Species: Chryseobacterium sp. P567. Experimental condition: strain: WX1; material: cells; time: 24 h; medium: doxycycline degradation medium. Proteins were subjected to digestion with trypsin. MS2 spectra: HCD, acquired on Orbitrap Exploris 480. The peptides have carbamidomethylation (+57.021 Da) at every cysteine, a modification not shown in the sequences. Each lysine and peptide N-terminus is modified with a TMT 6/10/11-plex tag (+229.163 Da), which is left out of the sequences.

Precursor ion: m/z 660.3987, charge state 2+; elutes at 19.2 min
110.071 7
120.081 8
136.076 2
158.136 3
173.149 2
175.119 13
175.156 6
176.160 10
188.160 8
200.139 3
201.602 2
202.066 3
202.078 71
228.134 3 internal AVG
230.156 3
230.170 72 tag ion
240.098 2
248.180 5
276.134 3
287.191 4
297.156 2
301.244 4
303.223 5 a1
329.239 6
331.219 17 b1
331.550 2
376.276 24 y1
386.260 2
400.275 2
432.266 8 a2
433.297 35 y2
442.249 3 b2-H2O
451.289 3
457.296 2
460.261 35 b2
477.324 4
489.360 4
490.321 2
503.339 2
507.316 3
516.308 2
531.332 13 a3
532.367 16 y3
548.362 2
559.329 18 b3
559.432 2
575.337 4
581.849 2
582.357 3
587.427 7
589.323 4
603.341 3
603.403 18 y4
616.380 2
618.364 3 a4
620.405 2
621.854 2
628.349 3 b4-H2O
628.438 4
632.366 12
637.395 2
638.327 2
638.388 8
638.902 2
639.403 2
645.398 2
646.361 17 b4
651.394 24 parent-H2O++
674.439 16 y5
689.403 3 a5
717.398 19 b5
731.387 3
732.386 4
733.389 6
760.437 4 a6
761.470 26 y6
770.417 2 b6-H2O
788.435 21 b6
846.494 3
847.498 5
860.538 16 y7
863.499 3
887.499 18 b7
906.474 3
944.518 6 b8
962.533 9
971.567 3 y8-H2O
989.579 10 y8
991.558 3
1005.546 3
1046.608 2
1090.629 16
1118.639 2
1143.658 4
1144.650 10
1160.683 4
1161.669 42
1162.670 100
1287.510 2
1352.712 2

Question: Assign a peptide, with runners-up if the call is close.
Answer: TEVSAAVGK
Confidence: 99%

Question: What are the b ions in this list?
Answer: b1, b2, b3, b4, b5, b6, b7 and b8.

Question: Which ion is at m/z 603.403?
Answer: m/z 603.403 is y4: the last 4 residues (AVGK), charge 1+.

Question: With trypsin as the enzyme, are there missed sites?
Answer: None were missed.